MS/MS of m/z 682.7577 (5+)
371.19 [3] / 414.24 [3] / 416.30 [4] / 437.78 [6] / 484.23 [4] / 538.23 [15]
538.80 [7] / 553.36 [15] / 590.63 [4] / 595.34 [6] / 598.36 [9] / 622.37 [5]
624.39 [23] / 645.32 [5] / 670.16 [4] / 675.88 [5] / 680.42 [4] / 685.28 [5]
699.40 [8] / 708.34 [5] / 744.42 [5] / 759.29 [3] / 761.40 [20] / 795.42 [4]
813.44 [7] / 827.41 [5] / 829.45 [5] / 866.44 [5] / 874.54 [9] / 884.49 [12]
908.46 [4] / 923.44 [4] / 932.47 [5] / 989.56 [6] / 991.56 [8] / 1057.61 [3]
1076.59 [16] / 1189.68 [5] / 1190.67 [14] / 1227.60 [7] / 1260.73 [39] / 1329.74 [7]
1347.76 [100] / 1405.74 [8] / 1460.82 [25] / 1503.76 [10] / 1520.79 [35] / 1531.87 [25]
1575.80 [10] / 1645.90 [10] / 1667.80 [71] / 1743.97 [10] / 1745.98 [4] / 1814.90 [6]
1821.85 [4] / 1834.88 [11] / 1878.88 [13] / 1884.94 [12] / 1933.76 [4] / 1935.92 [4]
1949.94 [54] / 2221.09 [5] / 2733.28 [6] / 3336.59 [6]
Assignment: KVADALTNAVAHVDDM(ox)PNALSALSDLHAHKLR
Confidence: 0.99
Mods: oxidation on M16; Calculated mass: 3408.7572 Da; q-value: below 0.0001; Neutral mass: 3408.752 Da; Order not fixed by the main ion series: K1-D4, A5-L6, V10-D14, L26-H27, K30-R32
Fragment ions:
371.19 [3] ADAL internal / 414.24 [3] b4 / 416.30 [4] y3 / 437.78 [6] unknown / 484.23 [4] unknown / 538.23 [15] unknown
538.80 [7] y9++ / 553.36 [15] y4 / 590.63 [4] unknown / 595.34 [6] y10++ / 598.36 [9] b6 / 622.37 [5] unknown
624.39 [23] y5 / 645.32 [5] unknown / 670.16 [4] unknown / 675.88 [5] unknown / 680.42 [4] unknown / 685.28 [5] unknown
699.40 [8] b7 / 708.34 [5] unknown / 744.42 [5] y6-NH3 / 759.29 [3] unknown / 761.40 [20] unknown / 795.42 [4] unknown
813.44 [7] b8 / 827.41 [5] unknown / 829.45 [5] unknown / 866.44 [5] y24+++ / 874.54 [9] y7 / 884.49 [12] b9
908.46 [4] unknown / 923.44 [4] unknown / 932.47 [5] unknown / 989.56 [6] y8 / 991.56 [8] unknown / 1057.61 [3] unknown
1076.59 [16] y9 / 1189.68 [5] y10 / 1190.67 [14] unknown / 1227.60 [7] unknown / 1260.73 [39] y11 / 1329.74 [7] y12-H2O
1347.76 [100] y12 / 1405.74 [8] b14 / 1460.82 [25] y13 / 1503.76 [10] b15-NH3 / 1520.79 [35] b15 / 1531.87 [25] y14
1575.80 [10] unknown / 1645.90 [10] y15 / 1667.80 [71] b16 / 1743.97 [10] unknown / 1745.98 [4] unknown / 1814.90 [6] b18-CH4SO
1821.85 [4] unknown / 1834.88 [11] unknown / 1878.88 [13] b18 / 1884.94 [12] unknown / 1933.76 [4] unknown / 1935.92 [4] unknown
1949.94 [54] b19 / 2221.09 [5] b22 / 2733.28 [6] unknown / 3336.59 [6] unknown

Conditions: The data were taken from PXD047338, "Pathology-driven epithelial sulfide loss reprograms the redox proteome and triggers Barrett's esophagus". Derived from Homo sapiens. Conditions of this sample: material: esophageal biopsy. Protein digestion was performed with trypsin. Analysis was carried out on timsTOF Pro 2.